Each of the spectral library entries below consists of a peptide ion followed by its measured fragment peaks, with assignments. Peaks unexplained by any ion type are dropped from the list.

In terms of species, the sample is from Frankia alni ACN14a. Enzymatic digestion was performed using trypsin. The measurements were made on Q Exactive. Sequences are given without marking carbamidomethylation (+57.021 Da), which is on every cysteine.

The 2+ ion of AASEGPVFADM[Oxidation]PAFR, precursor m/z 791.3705
115.087 18 a2
120.081 13 Imm-F
127.087 13 int. GP-CO
141.102 22 int. PA-CO
143.082 33 b2
155.082 27 int. GP
159.076 11 int. AS
169.097 29 int. PA
169.134 42 int. PV-CO
175.119 56 y1
187.071 12 int. EG
189.087 10 int. SE-CO
197.128 27 int. PV
199.072 17 int. SE-H2O
212.103 24 b3-H2O
217.082 17 int. SE
230.114 21 b3
254.149 19 int. GPV
274.102 25 int. SEG
322.188 10 y2
341.145 17 b4-H2O
398.169 11 b5-H2O
490.277 44 y4
583.787 19 y10++
612.303 11 b7
637.312 46 y5
688.342 20 y6-CH4SO
752.337 39 y6
759.382 56 y7-CH4SO
823.376 69 y7
906.448 72 y8-CH4SO
970.445 100 y8
1069.513 17 y9
1102.569 57 y10-CH4SO
1159.591 56 y11-CH4SO
1166.569 36 y10
1223.591 36 y11
Conf.: 0.99